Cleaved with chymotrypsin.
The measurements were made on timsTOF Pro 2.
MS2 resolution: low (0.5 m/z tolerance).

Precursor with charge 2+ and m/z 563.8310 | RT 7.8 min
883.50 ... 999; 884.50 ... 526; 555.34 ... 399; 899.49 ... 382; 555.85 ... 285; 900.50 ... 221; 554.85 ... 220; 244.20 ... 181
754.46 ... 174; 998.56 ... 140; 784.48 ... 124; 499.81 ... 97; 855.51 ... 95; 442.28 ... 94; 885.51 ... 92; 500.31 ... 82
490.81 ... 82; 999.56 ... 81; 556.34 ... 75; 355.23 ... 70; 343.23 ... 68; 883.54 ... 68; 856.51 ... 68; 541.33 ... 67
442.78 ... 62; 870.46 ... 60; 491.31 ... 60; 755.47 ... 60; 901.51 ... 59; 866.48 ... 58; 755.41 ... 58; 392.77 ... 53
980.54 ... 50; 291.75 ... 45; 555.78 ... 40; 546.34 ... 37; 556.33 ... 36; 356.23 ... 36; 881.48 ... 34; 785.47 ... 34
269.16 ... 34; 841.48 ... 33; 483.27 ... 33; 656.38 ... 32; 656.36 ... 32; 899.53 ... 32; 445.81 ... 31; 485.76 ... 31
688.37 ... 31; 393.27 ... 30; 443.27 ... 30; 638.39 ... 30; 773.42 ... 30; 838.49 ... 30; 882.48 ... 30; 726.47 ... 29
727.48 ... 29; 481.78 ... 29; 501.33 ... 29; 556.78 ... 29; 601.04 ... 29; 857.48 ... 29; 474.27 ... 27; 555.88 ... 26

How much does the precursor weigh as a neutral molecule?
1125.647 Da, i.e. (m/z − 1.00728) × 2.

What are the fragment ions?
244.20 = y2 +PK | 784.48 = y7 | 392.77 = y7 2+ | 899.49 = y8 +D | 998.56 = y9 +V | 499.81 = y9 2+ | 343.23 = b3 +KVD | 556.34 = b5 +GR | 754.46 = b7 +VV | 883.50 = b8 +E | 442.28 = b8 2+ | 881.48 = y8-H2O | 638.39 = b6-NH3 | 866.48 = b8-NH3 | 726.47 = a7 | 855.51 = a8 | 490.81 = b9 2+ or y9-H2O 2+ | 554.85 = prec-H2O 2+ | 755.41 = b7 M+1 | 785.47 = y7 M+1 | 999.56 = y9 M+1

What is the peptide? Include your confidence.
1) KVDGRVVEPK 0.90

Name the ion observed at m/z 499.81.
m/z 499.81 is due to y9 2+, that is, the last 9 residues (VDGRVVEPK), charge 2+.

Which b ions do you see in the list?
b3, b5, b7 and b8.